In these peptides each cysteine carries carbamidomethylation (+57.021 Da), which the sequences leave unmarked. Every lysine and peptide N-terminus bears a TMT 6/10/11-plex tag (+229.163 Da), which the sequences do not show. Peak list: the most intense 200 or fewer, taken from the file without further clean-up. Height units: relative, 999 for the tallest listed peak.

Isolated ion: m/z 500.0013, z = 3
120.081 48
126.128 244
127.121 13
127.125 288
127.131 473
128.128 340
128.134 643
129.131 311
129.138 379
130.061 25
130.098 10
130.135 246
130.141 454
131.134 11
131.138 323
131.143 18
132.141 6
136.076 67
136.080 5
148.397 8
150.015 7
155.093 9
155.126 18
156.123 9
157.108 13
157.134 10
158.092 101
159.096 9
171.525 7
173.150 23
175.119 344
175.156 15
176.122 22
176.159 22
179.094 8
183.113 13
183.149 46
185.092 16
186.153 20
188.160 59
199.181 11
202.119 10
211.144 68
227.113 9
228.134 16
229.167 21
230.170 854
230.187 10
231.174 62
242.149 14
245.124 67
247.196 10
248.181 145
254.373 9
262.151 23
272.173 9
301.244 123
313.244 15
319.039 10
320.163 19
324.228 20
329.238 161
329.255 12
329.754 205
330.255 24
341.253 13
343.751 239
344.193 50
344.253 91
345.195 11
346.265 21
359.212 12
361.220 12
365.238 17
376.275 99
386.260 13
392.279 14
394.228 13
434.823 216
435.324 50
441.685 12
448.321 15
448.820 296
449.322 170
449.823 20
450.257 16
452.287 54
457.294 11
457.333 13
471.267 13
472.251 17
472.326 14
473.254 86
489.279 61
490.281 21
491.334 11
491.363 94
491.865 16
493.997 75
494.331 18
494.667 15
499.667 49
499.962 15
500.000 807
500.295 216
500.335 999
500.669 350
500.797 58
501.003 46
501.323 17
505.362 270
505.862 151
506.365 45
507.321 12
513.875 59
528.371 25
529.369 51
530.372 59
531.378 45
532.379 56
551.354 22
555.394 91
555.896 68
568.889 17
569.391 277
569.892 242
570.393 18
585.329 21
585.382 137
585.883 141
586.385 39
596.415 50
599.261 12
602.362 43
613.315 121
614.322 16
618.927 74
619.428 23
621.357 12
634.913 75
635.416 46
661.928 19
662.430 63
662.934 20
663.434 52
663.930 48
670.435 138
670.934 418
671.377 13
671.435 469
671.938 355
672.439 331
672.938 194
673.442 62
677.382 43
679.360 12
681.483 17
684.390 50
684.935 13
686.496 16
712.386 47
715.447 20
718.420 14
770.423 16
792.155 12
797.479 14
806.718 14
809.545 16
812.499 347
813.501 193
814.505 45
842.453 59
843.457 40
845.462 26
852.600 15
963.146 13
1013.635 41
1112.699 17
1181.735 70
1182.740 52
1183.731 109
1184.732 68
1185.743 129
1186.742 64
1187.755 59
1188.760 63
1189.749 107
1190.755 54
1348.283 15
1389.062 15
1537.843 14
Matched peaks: 126.13 tag reporter, 127.12 tag reporter, 127.13 tag reporter, 127.13 tag reporter, 128.13 tag reporter, 128.13 tag reporter, 129.13 tag reporter, 129.14 tag reporter, 130.14 tag reporter, 130.14 tag reporter, 131.13 tag reporter, 131.14 tag reporter, 131.14 tag reporter, 132.14 tag reporter iso1, 157.11 y1-H2O, 158.09 y1-NH3, 159.10 y1-NH3 iso1, 175.12 y1, 176.12 y1 iso1, 230.17 cleaved tag, 231.17 cleaved tag iso1, 245.12 y2-NH3, 262.15 y2, 301.24 a1, 324.23 int. PLL, 329.24 b1, 343.75 b2^2+, 344.19 y3-NH3, 344.25 b2^2+ iso1, 345.20 y3-NH3 iso1, 361.22 y3, 392.28 b3^2+, 448.82 b4^2+, 449.32 b4^2+ iso1, 449.82 b4^2+ iso2, 452.29 int. PLLQ, 471.27 y4-H2O, 472.25 y4-NH3, 489.28 y4, 490.28 y4 iso1, 494.00 p-H2O^3+, 494.33 p-H2O^3+ iso1, 494.67 p-H2O^3+ iso2, 500.00 p^3+, 500.34 p^3+ iso1, 500.67 p^3+ iso2, 501.00 p^3+ iso3, 505.36 b5^2+, 505.86 b5^2+ iso1, 506.37 b5^2+ iso2, 551.35 int. PLLQV, 569.39 b6^2+, 569.89 b6^2+ iso1, 570.39 b6^2+ iso2, 585.38 y8^2+, 585.88 y8^2+ iso1, 586.39 y8^2+ iso2, 602.36 y5, 618.93 b7^2+, 619.43 b7^2+ iso1, 681.48 int. KPLL, 686.50 b2, 715.45 y6, 812.50 y7, 813.50 y7 iso1, 814.51 y7 iso2
Best hit: VKPLLQVSR - almost certain
Mods: only the fixed ones
Elemental formula: C63[13C]8H126N16[15N]2O16
Theoretical neutral mass: 1496.9808 Da
Mass error: +0.8 ppm
Matched intensity: 63%
Bond coverage: 8 of 8
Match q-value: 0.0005
From protein: Myosin-9 (MYH9, P35579)
Protein's organism: Homo sapiens
Neutral mass: 1496.982 Da
Order not shown by the fragments: none

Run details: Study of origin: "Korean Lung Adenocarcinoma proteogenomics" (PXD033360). The sample comes from Homo sapiens. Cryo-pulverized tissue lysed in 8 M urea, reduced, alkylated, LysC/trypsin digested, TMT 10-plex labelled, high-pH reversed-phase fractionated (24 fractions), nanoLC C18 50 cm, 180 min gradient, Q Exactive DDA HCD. Recorded for this sample: material: lung tissue; clinical group: never-smoker lung adenocarcinoma without EGFR or ALK alteration; extract: tryptic peptides, high-pH reversed-phase fraction, global proteome; fraction: 8. Proteins were proteolysed with trypsin. Measured on Q Exactive (HCD).